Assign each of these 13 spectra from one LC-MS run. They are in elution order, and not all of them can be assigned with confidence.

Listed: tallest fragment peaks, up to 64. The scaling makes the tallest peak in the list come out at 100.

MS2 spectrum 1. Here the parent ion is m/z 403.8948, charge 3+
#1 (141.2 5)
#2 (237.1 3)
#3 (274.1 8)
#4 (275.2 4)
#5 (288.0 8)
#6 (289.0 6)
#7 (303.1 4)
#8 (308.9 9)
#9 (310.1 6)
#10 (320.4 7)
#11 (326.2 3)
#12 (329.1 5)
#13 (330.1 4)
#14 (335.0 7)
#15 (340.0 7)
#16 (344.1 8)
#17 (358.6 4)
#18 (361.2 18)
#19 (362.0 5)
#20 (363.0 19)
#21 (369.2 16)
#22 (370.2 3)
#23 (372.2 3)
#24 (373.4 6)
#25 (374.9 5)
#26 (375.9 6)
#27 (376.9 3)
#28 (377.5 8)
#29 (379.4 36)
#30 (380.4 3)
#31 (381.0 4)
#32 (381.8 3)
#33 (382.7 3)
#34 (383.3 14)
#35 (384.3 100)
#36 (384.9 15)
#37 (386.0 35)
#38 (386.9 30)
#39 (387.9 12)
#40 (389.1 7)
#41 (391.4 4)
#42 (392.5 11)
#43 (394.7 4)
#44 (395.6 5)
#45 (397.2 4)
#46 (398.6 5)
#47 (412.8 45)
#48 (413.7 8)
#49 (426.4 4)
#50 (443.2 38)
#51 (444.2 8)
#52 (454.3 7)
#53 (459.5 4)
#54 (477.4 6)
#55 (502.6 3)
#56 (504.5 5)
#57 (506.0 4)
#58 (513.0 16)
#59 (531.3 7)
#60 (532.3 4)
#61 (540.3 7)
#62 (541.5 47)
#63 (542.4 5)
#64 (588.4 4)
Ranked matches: unidentified

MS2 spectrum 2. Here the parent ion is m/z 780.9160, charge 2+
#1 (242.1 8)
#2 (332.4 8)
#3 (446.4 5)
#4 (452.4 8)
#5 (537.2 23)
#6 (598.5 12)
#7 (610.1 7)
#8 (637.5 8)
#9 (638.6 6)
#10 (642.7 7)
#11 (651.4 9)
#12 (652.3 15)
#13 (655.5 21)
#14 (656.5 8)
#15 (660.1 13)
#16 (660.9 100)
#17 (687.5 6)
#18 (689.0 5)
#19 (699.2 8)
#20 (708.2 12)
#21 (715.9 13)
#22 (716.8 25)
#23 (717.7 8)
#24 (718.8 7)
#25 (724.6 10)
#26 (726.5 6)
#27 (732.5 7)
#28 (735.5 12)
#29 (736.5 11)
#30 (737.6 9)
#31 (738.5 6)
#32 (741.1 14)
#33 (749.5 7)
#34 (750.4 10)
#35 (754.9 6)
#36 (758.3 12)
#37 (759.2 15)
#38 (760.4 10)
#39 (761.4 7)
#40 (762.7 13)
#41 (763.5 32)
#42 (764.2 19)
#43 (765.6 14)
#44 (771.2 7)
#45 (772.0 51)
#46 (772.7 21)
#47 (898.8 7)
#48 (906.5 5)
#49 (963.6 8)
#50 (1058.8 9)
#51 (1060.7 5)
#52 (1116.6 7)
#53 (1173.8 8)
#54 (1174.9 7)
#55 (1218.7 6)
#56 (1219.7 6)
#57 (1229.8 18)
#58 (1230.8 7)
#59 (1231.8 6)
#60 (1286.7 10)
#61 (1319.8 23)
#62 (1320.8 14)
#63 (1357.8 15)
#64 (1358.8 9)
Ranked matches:
1. LQTC(cam)C(cam)DKPLLK(cam)K (60%)
2. LQTC(cam)C(cam)DKPLLKK(cam) (10%)
3. something else (30%)
Localization is not certain.
Assignments under the best match: 242.1 [b(2)] | 332.4 [y(2)] | 610.1 [y(9)++] | 637.5 [y(5)-H2O] | 655.5 [y(5)] | 656.5 [y(5) isotope] | 708.2 [b(11)++] | 724.6 [y(11)++] | 750.4 [a(6)] | 772.0 [prec-H2O++] | 898.8 [y(7)] | 906.5 [b(7)] | 1058.8 [y(8)] | 1116.6 [b(9)] | 1218.7 [y(9)] | 1229.8 [b(10)] | 1230.8 [b(10) isotope] | 1319.8 [y(10)] | 1320.8 [y(10) isotope]

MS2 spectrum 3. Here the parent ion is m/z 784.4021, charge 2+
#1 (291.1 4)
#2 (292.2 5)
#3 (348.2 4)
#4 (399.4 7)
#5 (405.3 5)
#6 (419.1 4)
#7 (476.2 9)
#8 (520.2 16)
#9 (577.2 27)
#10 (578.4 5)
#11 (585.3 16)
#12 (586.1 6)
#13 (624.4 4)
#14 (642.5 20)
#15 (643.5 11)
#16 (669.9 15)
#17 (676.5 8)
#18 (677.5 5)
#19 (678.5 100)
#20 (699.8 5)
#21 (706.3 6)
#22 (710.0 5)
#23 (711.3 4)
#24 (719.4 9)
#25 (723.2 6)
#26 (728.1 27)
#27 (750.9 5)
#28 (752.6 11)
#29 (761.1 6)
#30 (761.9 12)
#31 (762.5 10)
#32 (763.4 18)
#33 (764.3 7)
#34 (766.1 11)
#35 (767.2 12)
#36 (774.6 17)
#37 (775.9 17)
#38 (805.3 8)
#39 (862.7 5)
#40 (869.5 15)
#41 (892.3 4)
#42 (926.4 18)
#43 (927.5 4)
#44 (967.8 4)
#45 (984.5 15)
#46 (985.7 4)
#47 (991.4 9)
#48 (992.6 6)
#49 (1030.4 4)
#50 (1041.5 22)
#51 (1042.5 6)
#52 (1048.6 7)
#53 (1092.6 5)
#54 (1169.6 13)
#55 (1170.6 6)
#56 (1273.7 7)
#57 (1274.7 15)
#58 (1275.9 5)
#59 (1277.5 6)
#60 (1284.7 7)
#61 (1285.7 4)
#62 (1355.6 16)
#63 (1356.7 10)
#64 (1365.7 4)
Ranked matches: unassigned

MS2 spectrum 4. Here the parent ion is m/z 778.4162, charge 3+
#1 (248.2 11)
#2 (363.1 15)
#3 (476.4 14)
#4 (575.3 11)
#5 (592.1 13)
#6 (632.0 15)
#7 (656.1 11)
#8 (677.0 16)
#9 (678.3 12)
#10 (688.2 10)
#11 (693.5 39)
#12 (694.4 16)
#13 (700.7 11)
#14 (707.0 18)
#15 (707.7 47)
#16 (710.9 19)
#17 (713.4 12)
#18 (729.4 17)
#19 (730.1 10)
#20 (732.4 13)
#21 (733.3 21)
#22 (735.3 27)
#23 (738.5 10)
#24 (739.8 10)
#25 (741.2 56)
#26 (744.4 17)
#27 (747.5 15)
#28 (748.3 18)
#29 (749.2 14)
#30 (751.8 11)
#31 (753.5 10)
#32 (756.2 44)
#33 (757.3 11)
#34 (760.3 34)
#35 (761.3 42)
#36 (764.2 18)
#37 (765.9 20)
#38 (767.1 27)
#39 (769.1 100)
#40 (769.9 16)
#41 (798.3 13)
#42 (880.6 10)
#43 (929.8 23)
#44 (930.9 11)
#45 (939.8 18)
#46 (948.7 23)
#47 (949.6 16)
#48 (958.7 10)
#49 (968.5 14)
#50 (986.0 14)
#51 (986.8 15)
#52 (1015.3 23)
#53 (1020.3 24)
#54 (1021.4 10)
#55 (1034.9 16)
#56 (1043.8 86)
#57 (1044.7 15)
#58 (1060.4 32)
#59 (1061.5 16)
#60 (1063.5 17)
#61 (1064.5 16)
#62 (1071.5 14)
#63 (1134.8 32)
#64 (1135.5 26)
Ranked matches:
1. ITGK(cam)NQVTATKADGSTQVIDTK (20%)
2. (cam)-ITGKNQVTATKADGSTQVIDTK (10%)
3. ITGKNQVTATK(cam)ADGSTQVIDTK (5%)
4. something else (65%)
Localization is not certain.
Assignments under the best match: 248.2 [y(2)] | 363.1 [y(3)] | 476.4 [y(4)] | 575.3 [y(5)] | 632.0 [y(12)++] | 688.2 [y(19)+++] | 693.5 [b(13)++] | 741.2 [y(21)+++] | 798.3 [b(7)] | 986.0 [b(19)++] | 1043.8 [b(20)++] | 1060.4 [y(20)++] | 1063.5 [y(10)] | 1071.5 [b(10)] | 1134.8 [y(11)]

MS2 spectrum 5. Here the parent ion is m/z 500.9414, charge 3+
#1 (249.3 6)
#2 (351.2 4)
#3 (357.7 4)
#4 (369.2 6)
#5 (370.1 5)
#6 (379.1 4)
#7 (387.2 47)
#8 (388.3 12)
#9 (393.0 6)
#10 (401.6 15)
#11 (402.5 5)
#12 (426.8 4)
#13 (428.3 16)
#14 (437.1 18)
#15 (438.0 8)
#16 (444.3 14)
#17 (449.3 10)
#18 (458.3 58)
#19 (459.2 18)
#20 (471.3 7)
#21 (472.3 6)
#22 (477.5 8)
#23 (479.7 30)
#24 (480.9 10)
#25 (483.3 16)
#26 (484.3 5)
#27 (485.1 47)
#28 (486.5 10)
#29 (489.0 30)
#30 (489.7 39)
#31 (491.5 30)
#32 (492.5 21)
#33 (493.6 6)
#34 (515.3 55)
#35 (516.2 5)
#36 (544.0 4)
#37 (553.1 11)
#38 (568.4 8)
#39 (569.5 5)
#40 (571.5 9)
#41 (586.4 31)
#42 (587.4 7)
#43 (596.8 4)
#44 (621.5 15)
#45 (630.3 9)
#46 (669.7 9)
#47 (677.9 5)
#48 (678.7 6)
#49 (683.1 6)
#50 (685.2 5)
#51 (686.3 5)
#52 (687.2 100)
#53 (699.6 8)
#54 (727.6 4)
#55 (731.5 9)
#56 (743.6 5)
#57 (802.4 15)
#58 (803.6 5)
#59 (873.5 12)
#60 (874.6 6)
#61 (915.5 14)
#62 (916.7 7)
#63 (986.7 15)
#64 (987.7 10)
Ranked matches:
1. C(pyrocam)TLEVLAAKNSALK (50%)
2. something else (50%)
Assignments: 401.6 [y(8)++] | 449.3 [y(9)-H2O++] | 458.3 [y(9)++] | 485.1 [b(9)++] | 621.5 [b(12)++] | 677.9 [b(13)++] | 731.5 [y(7)] | 802.4 [y(8)] | 803.6 [y(8) isotope] | 915.5 [y(9)] | 916.7 [y(9) isotope]

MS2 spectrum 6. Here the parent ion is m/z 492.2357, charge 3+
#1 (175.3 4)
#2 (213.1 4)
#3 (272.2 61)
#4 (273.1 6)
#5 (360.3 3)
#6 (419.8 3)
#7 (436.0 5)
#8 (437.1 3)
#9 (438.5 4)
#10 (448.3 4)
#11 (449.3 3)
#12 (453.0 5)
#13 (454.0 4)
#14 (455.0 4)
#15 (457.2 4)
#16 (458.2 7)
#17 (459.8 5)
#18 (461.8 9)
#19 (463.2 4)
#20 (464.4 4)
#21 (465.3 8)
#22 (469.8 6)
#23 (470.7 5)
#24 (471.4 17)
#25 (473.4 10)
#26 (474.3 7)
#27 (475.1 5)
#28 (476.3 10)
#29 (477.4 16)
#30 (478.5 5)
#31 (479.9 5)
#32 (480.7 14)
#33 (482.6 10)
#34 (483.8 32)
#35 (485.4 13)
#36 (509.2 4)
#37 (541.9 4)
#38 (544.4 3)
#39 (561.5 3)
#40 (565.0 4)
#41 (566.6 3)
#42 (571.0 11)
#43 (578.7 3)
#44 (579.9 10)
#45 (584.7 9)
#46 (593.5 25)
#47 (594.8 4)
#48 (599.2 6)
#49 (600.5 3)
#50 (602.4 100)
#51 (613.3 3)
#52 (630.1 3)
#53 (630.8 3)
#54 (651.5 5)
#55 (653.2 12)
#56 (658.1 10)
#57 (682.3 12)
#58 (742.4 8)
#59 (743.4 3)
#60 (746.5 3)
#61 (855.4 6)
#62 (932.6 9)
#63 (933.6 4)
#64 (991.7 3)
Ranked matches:
1. (cam)-LTADFRDDPDPR (70%)
2. something else (30%)
Assignments: 175.3 [y(1)] | 272.2 [y(2) or b(2)] | 458.2 [b(4)] | 509.2 [y(8)++] | 593.5 [b(10)-H2O++ or y(10)-H2O++] | 599.2 [y(5)] | 602.4 [y(10)++ or b(10)++] | 653.2 [y(11)++]

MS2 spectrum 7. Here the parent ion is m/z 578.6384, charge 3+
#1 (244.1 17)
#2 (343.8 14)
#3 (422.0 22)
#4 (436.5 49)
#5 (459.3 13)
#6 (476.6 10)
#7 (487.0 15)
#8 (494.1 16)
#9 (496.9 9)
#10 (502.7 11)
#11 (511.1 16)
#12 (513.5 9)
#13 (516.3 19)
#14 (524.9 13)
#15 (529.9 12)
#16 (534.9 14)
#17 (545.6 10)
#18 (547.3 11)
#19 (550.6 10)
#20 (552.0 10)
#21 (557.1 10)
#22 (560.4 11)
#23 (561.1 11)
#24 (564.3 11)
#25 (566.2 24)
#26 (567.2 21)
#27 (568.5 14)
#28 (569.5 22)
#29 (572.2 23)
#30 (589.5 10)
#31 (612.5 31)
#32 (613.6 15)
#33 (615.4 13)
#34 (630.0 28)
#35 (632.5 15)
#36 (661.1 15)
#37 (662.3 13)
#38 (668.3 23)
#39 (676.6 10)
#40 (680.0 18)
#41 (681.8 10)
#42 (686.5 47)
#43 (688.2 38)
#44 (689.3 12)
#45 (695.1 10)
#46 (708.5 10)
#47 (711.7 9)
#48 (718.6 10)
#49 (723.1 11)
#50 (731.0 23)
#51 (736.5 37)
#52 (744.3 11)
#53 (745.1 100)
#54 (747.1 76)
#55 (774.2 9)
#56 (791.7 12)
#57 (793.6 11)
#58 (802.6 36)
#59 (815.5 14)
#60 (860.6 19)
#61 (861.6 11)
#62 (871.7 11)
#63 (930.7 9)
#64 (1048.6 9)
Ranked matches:
1. LQGGKDFNM(cam)PLTISR (55%)
2. (cam)-LQGGKDFNMPLTISR (15%)
3. LQGGK(cam)DFNMPLTISR (10%)
4. LQGGKD(cam)FNMPLTISR (10%)
Localization is not certain.
Assignments under the best match: 244.1 [y(2)-H2O] | 524.9 [b(9)++] | 589.5 [y(5)] | 630.0 [b(11)++] | 686.5 [y(6)] | 718.6 [y(12)++] | 747.1 [y(13)++] | 860.6 [b(8)] | 861.6 [b(8) isotope] | 1048.6 [b(9)]

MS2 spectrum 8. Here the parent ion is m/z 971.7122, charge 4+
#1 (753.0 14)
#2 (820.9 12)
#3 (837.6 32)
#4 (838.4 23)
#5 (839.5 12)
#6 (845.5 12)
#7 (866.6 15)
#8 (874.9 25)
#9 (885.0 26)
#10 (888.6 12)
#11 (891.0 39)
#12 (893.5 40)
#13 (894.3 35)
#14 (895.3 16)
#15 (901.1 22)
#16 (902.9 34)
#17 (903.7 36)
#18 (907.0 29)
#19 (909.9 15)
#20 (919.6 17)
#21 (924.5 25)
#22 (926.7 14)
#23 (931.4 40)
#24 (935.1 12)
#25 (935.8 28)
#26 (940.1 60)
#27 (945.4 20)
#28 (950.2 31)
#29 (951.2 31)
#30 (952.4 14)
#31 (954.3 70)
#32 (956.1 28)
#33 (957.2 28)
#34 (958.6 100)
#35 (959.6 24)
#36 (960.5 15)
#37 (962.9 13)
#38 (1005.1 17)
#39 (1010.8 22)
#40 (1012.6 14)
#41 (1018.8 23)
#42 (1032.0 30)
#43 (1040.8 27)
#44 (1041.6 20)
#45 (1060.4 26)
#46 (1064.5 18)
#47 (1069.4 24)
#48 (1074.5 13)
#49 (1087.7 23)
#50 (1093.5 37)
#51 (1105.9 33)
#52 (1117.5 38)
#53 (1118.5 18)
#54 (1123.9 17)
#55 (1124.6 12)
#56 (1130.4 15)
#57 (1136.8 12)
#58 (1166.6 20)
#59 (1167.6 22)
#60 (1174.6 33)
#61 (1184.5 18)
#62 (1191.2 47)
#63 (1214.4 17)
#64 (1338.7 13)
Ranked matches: unknown

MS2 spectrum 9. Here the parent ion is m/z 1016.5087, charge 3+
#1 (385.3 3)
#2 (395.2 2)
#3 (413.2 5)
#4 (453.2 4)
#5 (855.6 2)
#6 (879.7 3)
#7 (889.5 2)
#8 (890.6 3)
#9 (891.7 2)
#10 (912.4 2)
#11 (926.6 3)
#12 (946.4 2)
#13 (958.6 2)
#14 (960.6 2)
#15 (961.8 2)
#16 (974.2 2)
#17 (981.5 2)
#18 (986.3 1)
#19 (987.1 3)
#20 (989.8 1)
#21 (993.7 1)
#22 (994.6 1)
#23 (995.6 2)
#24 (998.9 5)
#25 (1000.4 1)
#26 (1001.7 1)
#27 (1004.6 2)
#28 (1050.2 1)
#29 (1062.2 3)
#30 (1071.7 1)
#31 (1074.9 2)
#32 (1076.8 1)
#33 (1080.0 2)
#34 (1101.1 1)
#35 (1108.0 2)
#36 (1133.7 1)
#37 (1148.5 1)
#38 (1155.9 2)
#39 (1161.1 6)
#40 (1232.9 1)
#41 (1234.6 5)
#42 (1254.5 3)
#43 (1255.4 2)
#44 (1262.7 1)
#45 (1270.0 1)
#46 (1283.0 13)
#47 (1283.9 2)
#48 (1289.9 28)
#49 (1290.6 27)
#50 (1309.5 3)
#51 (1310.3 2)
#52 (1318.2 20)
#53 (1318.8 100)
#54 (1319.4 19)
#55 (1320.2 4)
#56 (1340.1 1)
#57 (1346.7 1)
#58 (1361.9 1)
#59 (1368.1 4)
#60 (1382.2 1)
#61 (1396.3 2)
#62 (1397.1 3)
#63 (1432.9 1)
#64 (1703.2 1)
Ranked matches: no reliable match

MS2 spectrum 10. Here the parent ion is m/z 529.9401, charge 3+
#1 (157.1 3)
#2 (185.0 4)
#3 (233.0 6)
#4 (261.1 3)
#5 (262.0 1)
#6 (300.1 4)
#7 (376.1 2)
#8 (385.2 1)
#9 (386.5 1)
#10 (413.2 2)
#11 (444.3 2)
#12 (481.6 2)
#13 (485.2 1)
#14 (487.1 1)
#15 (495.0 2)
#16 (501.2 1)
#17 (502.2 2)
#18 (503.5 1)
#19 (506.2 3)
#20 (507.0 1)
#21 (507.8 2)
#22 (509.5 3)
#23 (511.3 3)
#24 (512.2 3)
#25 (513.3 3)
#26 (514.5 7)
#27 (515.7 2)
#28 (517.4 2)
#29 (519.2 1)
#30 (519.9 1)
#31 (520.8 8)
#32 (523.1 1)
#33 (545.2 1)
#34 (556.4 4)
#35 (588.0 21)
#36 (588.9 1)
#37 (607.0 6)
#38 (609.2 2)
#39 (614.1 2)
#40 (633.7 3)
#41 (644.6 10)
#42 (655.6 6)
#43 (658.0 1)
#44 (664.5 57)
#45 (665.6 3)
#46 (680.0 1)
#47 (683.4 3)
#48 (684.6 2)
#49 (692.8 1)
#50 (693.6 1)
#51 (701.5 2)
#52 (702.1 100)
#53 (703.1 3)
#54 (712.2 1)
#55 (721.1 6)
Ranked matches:
1. FLDTAFDLDAFK(cam)K (40%)
2. FLDTAFDLD(cam)AFKK (15%)
3. FLDTAFDLDAFKK(cam) (10%)
4. something else (35%)
Localization is not certain.
Assignments under the best match: 261.1 [b(2)] | 376.1 [b(3)] | 520.8 [y(8)++] | 556.4 [y(9)++] | 607.0 [y(10)++] | 664.5 [y(11)++] | 721.1 [y(12)++]

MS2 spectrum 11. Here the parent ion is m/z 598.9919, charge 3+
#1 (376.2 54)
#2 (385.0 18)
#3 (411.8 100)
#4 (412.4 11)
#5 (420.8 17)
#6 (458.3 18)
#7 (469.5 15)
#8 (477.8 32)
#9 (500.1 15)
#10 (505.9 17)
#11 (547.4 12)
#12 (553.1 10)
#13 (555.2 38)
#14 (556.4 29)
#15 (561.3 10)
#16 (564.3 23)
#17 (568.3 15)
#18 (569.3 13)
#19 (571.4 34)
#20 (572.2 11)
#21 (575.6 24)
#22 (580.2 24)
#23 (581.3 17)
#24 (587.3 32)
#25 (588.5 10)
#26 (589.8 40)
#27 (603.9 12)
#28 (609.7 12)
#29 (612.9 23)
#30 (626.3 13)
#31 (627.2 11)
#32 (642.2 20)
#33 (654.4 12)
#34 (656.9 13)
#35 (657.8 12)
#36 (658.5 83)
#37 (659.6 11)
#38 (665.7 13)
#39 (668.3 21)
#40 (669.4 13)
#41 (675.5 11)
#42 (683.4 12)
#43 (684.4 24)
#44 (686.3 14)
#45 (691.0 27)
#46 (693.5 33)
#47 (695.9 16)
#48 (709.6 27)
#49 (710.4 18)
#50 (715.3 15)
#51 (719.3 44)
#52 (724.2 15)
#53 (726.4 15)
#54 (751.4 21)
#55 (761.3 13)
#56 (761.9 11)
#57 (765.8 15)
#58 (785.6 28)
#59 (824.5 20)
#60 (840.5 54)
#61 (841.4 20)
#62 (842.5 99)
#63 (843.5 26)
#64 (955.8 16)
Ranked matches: none found

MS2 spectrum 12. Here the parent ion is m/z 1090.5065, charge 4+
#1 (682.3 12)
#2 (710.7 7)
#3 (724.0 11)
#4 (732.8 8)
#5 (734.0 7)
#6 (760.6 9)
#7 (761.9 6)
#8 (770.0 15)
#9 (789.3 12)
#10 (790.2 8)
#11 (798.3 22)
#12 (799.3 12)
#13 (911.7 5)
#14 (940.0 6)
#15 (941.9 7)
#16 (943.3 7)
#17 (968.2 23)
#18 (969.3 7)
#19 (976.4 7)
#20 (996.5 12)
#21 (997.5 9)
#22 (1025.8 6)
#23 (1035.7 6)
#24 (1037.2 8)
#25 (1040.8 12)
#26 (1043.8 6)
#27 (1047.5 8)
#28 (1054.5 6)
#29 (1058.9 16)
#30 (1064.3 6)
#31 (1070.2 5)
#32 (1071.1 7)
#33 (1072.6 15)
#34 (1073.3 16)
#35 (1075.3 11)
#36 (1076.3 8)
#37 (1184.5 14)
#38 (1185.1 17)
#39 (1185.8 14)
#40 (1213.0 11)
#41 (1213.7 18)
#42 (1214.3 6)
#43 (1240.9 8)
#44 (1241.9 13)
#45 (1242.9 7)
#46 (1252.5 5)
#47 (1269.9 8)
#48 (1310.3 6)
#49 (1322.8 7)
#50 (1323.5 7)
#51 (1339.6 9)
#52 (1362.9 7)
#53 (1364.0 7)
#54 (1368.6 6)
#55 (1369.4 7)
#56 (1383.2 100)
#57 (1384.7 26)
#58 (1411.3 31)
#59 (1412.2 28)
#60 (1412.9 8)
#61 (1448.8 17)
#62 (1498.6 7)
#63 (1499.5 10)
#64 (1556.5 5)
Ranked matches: unassigned

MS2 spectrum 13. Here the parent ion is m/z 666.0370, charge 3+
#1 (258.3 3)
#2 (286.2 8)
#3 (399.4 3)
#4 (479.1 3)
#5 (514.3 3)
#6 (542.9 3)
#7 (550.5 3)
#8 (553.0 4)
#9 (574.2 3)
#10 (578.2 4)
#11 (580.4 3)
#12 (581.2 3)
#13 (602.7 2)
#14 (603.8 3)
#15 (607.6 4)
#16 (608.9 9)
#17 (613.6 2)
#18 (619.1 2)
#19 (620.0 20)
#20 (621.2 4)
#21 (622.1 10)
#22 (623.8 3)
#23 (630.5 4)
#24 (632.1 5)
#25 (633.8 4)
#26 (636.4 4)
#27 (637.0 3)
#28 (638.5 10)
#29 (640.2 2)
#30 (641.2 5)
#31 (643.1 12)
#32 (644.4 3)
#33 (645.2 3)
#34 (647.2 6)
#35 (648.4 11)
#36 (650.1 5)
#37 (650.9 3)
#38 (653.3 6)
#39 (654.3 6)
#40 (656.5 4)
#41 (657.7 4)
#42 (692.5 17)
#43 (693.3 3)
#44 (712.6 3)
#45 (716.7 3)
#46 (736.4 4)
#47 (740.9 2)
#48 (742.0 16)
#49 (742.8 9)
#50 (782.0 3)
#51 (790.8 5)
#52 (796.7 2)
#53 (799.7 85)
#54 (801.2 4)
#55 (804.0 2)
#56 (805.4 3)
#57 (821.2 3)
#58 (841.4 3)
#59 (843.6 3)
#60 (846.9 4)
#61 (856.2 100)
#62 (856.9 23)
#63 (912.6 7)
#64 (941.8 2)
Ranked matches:
1. DGLLDVVEALQSPLVDK(cam)K (20%)
2. DGLLDVVEALQSPLVD(cam)KK (15%)
3. something else (65%)
Localization is not certain.
Assignments under the best match: 286.2 [b(3)] | 399.4 [b(4)] | 514.3 [b(5)] | 608.9 [y(16)+++] | 643.1 [y(11)++] | 692.5 [y(12)++] | 742.0 [y(13)++] | 799.7 [y(14)++] | 841.4 [b(8)] | 843.6 [y(7)] | 856.2 [y(15)++]

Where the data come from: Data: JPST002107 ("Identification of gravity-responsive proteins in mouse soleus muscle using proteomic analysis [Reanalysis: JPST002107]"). The origin of the sample is Mus musculus. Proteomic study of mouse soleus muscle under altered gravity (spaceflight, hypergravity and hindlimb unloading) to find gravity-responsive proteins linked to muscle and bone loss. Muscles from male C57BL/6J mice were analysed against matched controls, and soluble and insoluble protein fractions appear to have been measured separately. Sample conditions: strain: C57BL/6J; material: soleus muscle; treatment: hypergravity. Digest: trypsin. Spectrometer: LTQ Orbitrap Elite. Expect fragment mass errors of up to 0.5 m/z.